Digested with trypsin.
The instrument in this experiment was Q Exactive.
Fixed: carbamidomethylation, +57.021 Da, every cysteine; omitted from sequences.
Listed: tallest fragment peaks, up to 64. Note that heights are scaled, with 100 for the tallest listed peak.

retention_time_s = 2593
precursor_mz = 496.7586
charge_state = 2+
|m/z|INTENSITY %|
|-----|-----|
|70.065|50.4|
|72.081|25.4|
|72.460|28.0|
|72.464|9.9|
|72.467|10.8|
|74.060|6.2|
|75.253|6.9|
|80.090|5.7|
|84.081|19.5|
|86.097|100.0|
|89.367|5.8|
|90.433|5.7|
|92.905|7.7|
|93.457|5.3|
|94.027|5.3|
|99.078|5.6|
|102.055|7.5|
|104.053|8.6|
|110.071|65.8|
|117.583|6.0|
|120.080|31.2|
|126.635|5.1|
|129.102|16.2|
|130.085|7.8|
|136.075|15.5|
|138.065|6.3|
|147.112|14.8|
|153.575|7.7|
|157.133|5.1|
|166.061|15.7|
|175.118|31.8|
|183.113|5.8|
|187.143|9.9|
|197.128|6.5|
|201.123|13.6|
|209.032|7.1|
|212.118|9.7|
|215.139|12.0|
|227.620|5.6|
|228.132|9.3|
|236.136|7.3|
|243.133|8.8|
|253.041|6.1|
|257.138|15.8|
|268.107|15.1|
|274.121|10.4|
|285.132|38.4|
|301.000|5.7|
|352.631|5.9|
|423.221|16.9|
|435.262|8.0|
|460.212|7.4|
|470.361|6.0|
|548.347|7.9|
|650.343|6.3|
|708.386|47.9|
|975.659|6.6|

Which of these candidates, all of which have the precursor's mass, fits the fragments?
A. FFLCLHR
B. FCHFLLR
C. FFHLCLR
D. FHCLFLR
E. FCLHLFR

Option D: FHCLFLR. A count of matched b and y ions gives 2 for A, 3 for B, 2 for C, 5 for D and 2 for E.

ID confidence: probable
Annotation: 86.097 -> L/I immonium; 110.071 -> H immonium; 120.080 -> F immonium; 175.118 -> y1; 257.138 -> a2; 274.121 -> int CL; 285.132 -> b2; 423.221 -> y6^2; 435.262 -> y3; 548.347 -> y4; 708.386 -> y5